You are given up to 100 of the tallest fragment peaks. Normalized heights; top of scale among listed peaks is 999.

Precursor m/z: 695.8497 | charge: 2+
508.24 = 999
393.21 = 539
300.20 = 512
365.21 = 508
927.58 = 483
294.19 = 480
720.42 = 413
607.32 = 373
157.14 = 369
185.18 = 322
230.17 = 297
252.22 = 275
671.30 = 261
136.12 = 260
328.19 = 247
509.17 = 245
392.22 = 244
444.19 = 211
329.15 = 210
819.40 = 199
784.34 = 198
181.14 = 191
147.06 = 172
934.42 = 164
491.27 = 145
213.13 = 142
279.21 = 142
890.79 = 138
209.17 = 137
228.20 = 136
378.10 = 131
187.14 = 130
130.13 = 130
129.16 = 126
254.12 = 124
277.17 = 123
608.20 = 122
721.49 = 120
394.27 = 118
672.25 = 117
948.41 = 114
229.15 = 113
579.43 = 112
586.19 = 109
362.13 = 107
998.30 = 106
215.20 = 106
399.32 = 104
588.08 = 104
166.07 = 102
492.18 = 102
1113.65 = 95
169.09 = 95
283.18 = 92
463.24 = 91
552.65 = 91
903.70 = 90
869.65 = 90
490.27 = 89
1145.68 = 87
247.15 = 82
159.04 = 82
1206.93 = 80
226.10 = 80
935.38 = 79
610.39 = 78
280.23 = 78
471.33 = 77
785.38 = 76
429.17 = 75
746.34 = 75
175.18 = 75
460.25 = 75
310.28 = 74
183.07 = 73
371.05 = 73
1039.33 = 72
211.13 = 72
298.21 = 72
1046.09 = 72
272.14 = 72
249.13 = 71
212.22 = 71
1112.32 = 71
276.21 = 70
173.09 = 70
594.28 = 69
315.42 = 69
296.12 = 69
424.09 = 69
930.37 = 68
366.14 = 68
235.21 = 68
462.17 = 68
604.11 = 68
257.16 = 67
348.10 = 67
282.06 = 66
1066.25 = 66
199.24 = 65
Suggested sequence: (-17.03)-QPALDVLYDVM(+15.99)K, secure, 99%
Modified residues: ammonia loss on the N-terminus and oxidation on M11
Calculated mass: 1389.6850 Da
Precursor mass error: -0.1 ppm
Intensity explained: 38%
Bonds covered: 5 of 11
Source protein: Eukaryotic translation initiation factor 3 subunit A (Eif3a, P23116)
Residues: 25-36
Organism: Mus musculus
Observed mass: 1389.685 Da
Ions assigned:
m/z 508.24: y4 or b5
m/z 393.21: y3 or b4
m/z 365.21: a4
m/z 294.19: y2
m/z 720.42: b7
m/z 607.32: b6
m/z 252.22: a3
m/z 671.30: y5
m/z 136.12: imm Y
m/z 784.34: y6
m/z 181.14: a2
m/z 147.06: y1
m/z 209.17: b2
m/z 130.13: y1-NH3
m/z 129.16: y1-H2O
m/z 277.17: y2-NH3
m/z 608.20: b6 13C
m/z 721.49: b7 13C
m/z 672.25: y5 13C
m/z 490.27: b5-H2O or y4-H2O
m/z 785.38: y6 13C
m/z 276.21: y2-H2O

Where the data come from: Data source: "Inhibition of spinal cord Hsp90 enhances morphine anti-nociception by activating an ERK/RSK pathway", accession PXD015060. Derived from Mus musculus. The sample: material: spinal cord lysate; extract: SDS-PAGE gel slice, in-gel trypsin digest. The experiment used Orbitrap Fusion Lumos as its mass spectrometer. The fragment scans are low resolution (about ±0.5 m/z).